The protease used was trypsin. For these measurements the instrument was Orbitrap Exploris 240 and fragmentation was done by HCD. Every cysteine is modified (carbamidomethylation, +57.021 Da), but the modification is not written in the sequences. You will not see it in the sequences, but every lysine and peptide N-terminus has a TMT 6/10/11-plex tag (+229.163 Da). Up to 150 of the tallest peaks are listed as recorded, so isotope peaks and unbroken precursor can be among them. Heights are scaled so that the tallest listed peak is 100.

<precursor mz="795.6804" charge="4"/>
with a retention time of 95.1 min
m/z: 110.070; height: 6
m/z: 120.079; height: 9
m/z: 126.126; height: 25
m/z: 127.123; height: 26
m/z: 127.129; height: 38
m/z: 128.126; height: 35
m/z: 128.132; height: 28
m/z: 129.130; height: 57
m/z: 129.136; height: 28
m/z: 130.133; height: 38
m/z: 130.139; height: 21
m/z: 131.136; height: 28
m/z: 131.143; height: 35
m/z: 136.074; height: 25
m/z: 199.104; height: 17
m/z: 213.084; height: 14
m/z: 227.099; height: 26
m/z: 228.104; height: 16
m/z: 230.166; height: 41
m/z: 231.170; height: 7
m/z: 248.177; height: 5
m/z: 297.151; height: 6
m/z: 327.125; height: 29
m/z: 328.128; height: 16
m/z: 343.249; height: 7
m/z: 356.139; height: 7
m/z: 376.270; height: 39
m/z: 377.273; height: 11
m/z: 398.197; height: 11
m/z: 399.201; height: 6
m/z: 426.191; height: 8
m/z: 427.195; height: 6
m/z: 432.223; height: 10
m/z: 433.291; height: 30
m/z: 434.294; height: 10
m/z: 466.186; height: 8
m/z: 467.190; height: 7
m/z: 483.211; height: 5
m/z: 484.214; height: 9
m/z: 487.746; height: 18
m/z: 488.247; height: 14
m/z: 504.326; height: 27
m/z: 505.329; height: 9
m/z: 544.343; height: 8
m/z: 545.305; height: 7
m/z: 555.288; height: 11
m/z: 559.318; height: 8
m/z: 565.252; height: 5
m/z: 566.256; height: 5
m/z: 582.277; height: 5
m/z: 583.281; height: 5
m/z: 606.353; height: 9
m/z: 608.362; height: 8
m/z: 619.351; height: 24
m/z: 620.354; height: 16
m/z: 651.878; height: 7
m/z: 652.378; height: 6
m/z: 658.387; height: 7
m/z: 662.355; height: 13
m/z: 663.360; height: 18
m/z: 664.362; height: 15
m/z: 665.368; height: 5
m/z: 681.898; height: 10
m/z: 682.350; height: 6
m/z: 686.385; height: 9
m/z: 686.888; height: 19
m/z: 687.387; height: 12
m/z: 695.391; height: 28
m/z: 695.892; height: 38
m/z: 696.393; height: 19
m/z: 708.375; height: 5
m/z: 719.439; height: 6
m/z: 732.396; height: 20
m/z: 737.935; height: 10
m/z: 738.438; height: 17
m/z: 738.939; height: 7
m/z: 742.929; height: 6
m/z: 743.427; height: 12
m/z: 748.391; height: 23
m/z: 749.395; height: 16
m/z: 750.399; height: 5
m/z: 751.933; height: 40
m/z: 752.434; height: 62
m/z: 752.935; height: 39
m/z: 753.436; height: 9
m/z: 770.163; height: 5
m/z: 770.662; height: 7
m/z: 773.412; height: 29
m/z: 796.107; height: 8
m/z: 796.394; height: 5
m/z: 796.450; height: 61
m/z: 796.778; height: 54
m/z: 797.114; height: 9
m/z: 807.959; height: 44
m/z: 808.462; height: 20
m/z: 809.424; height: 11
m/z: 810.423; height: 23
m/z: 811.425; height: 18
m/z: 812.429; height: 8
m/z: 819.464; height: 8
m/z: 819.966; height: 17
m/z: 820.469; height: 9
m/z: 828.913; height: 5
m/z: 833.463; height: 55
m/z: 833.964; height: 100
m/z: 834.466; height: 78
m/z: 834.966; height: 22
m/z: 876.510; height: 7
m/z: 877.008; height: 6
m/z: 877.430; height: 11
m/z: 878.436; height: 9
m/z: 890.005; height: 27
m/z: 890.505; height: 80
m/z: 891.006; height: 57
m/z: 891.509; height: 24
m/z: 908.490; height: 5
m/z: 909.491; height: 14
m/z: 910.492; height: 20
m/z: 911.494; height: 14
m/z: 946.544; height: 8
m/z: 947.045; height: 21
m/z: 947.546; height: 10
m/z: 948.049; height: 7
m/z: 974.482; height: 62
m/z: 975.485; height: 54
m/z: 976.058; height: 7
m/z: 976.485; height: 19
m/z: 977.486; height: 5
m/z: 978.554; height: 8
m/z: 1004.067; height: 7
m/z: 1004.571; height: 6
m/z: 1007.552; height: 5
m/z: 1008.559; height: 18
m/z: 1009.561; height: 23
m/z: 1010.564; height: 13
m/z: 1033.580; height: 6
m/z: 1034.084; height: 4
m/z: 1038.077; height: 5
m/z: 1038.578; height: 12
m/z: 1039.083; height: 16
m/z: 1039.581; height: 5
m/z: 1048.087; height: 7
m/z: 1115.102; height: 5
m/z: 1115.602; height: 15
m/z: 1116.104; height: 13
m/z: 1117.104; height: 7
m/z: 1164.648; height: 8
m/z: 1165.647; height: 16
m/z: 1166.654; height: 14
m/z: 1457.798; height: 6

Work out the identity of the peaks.
376.270 y1 +K
433.291 y2 +G
504.326 y3 +A
619.351 y4 +D
748.391 y5 +E
877.430 y6 +E
974.482 y7 +P
487.746 y7²⁺
343.249 b1 +L
559.318 b3 +SE
658.387 b4 +V
608.362 b7²⁺ +AKE
651.878 b8²⁺ +S
695.391 b9²⁺ +S
751.933 b10²⁺ +I
833.463 b11²⁺ +Y
890.005 b12²⁺ +L
946.544 b13²⁺ +I
686.385 b9-H2O²⁺
742.929 b10-H2O²⁺
743.427 b10-NH3²⁺
1038.077 b16-H2O²⁺
1038.578 b16-NH3²⁺
356.139 internal-PEE
136.074 imm(Y)
230.166 tag ion
126.126 reporter ion
127.123 reporter ion
127.129 reporter ion
128.126 reporter ion
128.132 reporter ion
129.130 reporter ion
129.136 reporter ion
130.133 reporter ion
130.139 reporter ion
131.136 reporter ion
131.143 reporter ion
231.170 tag ion 13C
377.273 y1 13C
434.294 y2 13C
488.247 y7²⁺ 13C
505.329 y3 13C
620.354 y4 13C
652.378 b8²⁺ 13C
695.892 b9²⁺ 13C
696.393 b9²⁺ 13C2
749.395 y5 13C
750.399 y5 13C2
752.434 b10²⁺ 13C
752.935 b10²⁺ 13C2
753.436 b10²⁺ 13C3
833.964 b11²⁺ 13C
834.466 b11²⁺ 13C2
834.966 b11²⁺ 13C3
878.436 y6 13C
975.485 y7 13C
976.485 y7 13C2
977.486 y7 13C3
1039.083 b16-NH3²⁺ 13C
1039.581 b16-NH3²⁺ 13C2

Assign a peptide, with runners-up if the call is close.
#1 LSEVAKESSIYLIGGSIPEEDAGK (prob. 90%)

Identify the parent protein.
Omega-amidase NIT2 (Nit2, Q9JHW2), residues 69 to 92.

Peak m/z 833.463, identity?
The signal at m/z 833.463 is annotated b11²⁺: the first 11 residues (LSEVAKESSIY), charge 2+.

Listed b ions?
b1, b3, b4, b7, b8, b9, b10, b11, b12 and b13.